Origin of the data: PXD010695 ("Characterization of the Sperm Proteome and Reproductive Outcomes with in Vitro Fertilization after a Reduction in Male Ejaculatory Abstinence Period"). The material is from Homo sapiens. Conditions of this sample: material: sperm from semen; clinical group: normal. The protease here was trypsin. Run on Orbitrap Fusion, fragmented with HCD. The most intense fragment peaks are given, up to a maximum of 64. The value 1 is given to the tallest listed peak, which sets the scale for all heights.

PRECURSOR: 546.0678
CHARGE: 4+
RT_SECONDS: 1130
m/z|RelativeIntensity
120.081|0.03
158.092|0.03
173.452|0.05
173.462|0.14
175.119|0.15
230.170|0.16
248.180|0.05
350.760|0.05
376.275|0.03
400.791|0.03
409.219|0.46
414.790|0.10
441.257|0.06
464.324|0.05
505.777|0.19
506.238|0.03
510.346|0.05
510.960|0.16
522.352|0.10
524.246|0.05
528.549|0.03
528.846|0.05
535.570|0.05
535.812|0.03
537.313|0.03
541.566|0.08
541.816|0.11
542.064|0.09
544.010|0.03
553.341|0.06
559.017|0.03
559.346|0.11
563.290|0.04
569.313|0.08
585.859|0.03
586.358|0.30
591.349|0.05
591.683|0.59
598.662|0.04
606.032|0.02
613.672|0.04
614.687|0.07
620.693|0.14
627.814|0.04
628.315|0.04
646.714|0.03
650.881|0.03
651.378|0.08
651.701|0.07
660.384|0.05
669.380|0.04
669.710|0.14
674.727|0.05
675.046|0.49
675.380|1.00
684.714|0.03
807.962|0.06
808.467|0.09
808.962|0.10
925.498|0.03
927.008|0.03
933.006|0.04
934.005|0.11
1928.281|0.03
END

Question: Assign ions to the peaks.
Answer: 120.081 Imm-F, 158.092 y1-NH3, 175.119 y1, 230.170 tag ion, 350.760 b2(2+), 409.219 y3, 414.790 b3(2+), 441.257 y5(2+), 464.324 b4(2+), 505.777 y6(2+), 506.238 y4-H2O, 524.246 y4, 528.846 b5(2+), 541.566 p-H2O(4+), 541.816 p-NH3(4+), 542.064 p-NH3(4+) M+1, 553.341 b8(3+), 563.290 y7(2+), 586.358 b6(2+), 591.683 b9(3+), 613.672 y11(3+), 620.693 b10(3+), 627.814 y8(2+), 628.315 y8(2+) M+1, 650.881 b7(2+)

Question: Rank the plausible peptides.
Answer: (+229.16)-LK(+229.16)QVEDEK(+229.16)N(+0.98)SFR (0.99)

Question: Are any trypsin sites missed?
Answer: missed=2; after K2 and K8.

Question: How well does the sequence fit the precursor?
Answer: m/z (calc) = 546.0675; error = +0.5 ppm.

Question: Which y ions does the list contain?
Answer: y1, y3, y4, y5, y6, y7, y8 and y11.

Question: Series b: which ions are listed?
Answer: b2, b3, b4, b5, b6, b7, b8, b9 and b10.